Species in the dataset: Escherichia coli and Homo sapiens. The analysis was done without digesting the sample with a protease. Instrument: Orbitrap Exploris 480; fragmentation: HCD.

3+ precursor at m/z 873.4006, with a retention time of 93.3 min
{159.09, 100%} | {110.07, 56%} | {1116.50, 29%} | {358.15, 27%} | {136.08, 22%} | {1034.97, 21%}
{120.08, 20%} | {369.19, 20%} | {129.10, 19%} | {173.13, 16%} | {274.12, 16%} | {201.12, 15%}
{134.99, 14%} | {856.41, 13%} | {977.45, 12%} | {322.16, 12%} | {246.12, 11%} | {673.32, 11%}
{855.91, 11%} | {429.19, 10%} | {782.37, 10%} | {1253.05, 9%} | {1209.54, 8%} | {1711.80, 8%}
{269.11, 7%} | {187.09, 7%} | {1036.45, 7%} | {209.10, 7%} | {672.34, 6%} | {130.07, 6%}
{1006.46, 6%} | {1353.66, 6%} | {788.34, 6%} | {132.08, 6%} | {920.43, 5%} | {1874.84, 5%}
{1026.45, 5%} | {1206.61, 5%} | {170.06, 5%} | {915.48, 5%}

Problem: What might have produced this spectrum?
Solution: ISWYDNEFGYSNRVVDLMAHMA [almost certain]

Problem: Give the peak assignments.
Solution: 358.15 -> y3 | 429.19 -> y4 | 673.32 -> y6 | 788.34 -> y7 | 672.34 -> y12(2+) | 782.37 -> y14(2+) | 855.91 -> y15(2+) | 920.43 -> y16(2+) | 977.45 -> y17(2+) | 1034.97 -> y18(2+) | 1116.50 -> y19(2+) | 1209.54 -> y20(2+) | 1253.05 -> y21(2+) | 201.12 -> b2 | 1026.45 -> y18-NH3(2+) | 369.19 -> b3-H2O | 173.13 -> a2 | 209.10 -> internal AH | 246.12 -> internal SW-CO | 269.11 -> internal HM | 274.12 -> internal SW | 110.07 -> imm(H) | 120.08 -> imm(F) | 136.08 -> imm(Y) | 159.09 -> imm(W) | 856.41 -> y15(2+) isotope

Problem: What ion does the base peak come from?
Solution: The signal at m/z 159.09 is annotated imm(W): the immonium ion of tryptophan.

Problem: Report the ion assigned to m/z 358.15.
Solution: At m/z 358.15: y3, corresponding to the last 3 residues (HMA), charge 1+.